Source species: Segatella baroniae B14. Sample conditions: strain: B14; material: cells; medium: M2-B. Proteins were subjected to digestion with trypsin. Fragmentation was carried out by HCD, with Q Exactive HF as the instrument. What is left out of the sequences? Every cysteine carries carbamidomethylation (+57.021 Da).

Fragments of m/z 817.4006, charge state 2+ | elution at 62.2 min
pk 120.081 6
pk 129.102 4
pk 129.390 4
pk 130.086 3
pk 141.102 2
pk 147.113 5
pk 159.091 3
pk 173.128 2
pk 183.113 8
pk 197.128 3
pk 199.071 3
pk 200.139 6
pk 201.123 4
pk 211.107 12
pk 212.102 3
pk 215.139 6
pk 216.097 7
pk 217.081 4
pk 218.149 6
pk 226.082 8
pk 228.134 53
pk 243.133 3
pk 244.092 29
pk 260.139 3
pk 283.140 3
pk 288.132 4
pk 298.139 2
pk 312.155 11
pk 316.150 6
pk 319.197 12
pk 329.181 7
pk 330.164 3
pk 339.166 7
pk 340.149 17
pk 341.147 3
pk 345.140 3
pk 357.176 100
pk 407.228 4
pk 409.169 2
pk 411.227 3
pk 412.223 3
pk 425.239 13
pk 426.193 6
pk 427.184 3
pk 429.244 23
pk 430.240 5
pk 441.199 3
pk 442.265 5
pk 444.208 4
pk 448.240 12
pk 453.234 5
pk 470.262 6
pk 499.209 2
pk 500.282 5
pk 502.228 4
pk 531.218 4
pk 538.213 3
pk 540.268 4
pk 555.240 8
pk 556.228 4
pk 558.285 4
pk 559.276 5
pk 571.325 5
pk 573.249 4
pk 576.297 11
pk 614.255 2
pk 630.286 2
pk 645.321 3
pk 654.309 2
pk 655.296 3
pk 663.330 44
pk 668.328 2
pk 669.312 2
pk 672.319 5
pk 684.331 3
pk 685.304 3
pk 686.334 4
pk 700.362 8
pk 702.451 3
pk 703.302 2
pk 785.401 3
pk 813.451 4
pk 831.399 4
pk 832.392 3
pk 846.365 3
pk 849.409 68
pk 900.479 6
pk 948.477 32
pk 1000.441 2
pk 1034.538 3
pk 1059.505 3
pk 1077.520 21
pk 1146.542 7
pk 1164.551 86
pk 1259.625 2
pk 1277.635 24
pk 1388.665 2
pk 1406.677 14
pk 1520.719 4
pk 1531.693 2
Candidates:
1. INEISEVWSQETAK (90%)
Modified residues: none
Molecular formula: C71H112N18O26
Precursor mass error: -7.9 ppm
Explained intensity: 79%
Backbone bonds with an ion: 13 of 13
Protein: Uncharacterized protein (PBR_2363, D8DU88)
Precursor neutral mass: 1632.787 Da
What each peak is:
357.176	b3
1164.551	y10
849.409	y7
228.134	b2
663.330	y6
948.477	y8
244.092	internal NE
1277.635	y11
1077.520	y9
340.149	b3-NH3
1406.677	y12
211.107	b2-NH3
448.240	y4
319.197	y3
576.297	y5
312.155	internal EIS-H2O
226.082	internal NE-H2O
216.097	internal SQ
329.181	a3
1146.542	y10-H2O
339.166	b3-H2O
470.262	b4
218.149	y2
316.150	internal SEV
215.139	internal EI-CO
200.139	a2
147.113	y1
559.276	y5-NH3
442.265	a4
453.234	b4-NH3
558.285	y5-H2O
444.208	internal NEIS
831.399	y7-H2O
540.268	b5-NH3
129.102	y1-H2O
217.081	internal SE
201.123	y2-NH3
686.334	b6
531.218	internal WSQE
502.228	internal SEVW
1520.719	y13
645.321	y6-H2O
243.133	internal EI
330.164	internal EIS
159.091	Imm-W
199.071	internal SE-H2O
130.086	y1-NH3
1059.505	y9-H2O
345.140	internal SQE
785.401	b7
1388.665	y12-H2O
668.328	b6-H2O
669.312	b6-NH3
1259.625	y11-H2O
298.139	internal SEV-H2O